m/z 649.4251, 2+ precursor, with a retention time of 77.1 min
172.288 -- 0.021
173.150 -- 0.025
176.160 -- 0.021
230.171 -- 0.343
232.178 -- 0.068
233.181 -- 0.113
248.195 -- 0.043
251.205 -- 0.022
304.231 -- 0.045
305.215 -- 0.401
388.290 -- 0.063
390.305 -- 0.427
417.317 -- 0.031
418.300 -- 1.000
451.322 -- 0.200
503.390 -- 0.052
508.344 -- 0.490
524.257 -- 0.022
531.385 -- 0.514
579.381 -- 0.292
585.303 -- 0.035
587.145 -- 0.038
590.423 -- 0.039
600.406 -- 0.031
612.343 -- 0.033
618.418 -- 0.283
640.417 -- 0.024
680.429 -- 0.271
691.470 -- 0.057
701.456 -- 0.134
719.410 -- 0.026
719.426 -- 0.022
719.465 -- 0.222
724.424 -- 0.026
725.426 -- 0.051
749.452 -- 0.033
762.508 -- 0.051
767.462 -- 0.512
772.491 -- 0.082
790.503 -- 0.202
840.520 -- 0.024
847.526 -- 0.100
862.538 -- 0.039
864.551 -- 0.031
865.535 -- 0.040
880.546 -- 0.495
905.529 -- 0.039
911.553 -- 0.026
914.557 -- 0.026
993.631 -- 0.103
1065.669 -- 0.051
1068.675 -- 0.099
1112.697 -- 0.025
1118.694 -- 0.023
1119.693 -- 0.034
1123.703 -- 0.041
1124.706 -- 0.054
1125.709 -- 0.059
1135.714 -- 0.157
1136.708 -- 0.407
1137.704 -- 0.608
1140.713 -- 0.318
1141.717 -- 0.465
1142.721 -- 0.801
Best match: [TMTpro]-ILSTAGK[TMTpro]
Estimated confidence: 99%
PTMs: a TMTpro tag on the N-terminus and a TMTpro tag on K7 | Mass error: +7.2 ppm | Intensity explained: 57%
Interpreted peaks: cleaved tag at 305.215, a1 at 390.305, b1 at 418.300, y1 at 451.322, a2 at 503.390, y2 at 508.344, b2 at 531.385, y3 at 579.381, a3 at 590.423, b3-H2O at 600.406, b3 at 618.418, parent-H2O²⁺ at 640.417, y4 at 680.429, a4 at 691.470, b4-H2O at 701.456, b4 at 719.465, y5-H2O at 749.452, a5 at 762.508, y5 at 767.462, b5-H2O at 772.491, b5 at 790.503, b6 at 847.526, y6-H2O at 862.538, y6 at 880.546

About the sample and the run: The sample material stems from Mus musculus. Sample details: run type: fraction series; material: cerebellum; fraction: 30. The protein sample was treated with trypsin for digestion. Spectra were acquired by HCD fragmentation; the instrument was Orbitrap Exploris 480.